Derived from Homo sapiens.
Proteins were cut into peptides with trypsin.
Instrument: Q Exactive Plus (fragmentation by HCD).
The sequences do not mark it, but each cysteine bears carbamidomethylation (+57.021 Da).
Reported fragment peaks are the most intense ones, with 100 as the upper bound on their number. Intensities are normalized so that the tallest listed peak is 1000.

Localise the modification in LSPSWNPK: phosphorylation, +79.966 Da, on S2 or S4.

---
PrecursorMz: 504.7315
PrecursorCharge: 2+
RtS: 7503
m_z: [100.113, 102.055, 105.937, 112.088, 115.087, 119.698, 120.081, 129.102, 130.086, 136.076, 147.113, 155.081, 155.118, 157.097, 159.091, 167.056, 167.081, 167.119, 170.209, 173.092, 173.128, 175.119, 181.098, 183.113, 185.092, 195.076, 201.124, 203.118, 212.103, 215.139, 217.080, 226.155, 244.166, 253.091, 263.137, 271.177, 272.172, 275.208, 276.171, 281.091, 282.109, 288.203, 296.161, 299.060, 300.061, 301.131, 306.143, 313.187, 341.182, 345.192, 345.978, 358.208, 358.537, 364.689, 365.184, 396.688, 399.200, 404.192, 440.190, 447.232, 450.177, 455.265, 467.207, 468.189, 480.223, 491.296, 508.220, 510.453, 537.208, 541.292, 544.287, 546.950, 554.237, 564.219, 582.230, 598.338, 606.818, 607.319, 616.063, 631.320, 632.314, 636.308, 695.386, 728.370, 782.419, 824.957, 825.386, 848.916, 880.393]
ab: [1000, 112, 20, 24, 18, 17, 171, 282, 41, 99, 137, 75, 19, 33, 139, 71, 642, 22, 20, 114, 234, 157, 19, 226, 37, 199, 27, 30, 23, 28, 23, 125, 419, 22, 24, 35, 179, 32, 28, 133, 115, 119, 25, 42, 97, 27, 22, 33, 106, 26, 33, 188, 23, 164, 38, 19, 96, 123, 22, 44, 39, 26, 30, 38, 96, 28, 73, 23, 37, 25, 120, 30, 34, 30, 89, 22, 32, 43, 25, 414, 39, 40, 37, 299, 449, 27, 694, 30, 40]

S2, not S4, is consistent with y6++ at 364.689, y5 at 631.320 and y6 at 728.370. Site assignment: S2 (LS(+79.97)PSWNPK).

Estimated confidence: firm, 99%
Marked peaks: 147.113 y1 | 244.166 y2 | 358.208 y3 | 544.287 y4 | 631.320 y5 | 728.370 y6 | 364.689 y6++ | 281.091 b2 | 129.102 y1-H2O | 130.086 y1-NH3 | 226.155 y2-H2O | 341.182 y3-NH3 | 399.200 y7-H3PO4++ | 183.113 b2-H3PO4 | 253.091 a2 | 159.091 imm. W